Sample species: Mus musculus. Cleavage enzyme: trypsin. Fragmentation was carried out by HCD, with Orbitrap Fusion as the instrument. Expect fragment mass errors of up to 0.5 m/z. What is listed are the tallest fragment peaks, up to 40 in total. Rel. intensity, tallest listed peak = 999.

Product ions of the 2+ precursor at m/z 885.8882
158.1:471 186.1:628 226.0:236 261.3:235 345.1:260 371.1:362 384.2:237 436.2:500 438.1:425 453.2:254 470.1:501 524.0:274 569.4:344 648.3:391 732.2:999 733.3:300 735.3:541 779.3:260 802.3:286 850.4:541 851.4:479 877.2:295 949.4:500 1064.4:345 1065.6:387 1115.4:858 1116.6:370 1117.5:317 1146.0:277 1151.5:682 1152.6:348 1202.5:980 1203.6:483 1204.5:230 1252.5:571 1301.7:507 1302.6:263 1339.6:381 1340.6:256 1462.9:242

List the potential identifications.
LSGSSSTSDVDSPDSAMK
Assignment confidence: 0.99

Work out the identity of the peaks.
y4	436.2
y6 +PD	648.3
y7 +S	735.3
y8 +D	850.4
y9 +V	949.4
y10 +D	1064.4
y11 +S	1151.5
y12 +T	1252.5
y13 +S	1339.6
b4	345.1
y10-H2O 2+	524.0
b13-H2O	1202.5
precursor-H2O 2+	877.2
y11 isotope	1152.6
b13-H2O isotope	1203.6
y13 isotope	1340.6